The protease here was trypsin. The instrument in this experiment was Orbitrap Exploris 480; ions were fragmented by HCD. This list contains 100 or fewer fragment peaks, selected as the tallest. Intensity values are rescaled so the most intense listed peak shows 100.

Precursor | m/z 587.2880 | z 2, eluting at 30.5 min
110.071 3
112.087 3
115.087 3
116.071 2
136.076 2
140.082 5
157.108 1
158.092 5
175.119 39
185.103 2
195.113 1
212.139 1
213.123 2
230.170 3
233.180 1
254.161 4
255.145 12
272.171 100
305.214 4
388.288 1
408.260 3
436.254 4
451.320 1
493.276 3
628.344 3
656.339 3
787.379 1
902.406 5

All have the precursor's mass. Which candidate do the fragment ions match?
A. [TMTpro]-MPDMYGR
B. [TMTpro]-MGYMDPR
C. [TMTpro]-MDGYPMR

The answer is B.

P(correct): 99%
Identified fragments:
175.119 → y1 +R
272.171 → y2 +P
436.254 → b1 +[TMTpro]-M
493.276 → b2 +G
656.339 → b3 +Y
787.379 → b4 +M
902.406 → b5 +D
157.108 → y1-H2O
158.092 → y1-NH3
254.161 → y2-H2O
255.145 → y2-NH3
408.260 → a1
628.344 → a3
112.087 → imm R-NH3
136.076 → imm Y
305.214 → whole tag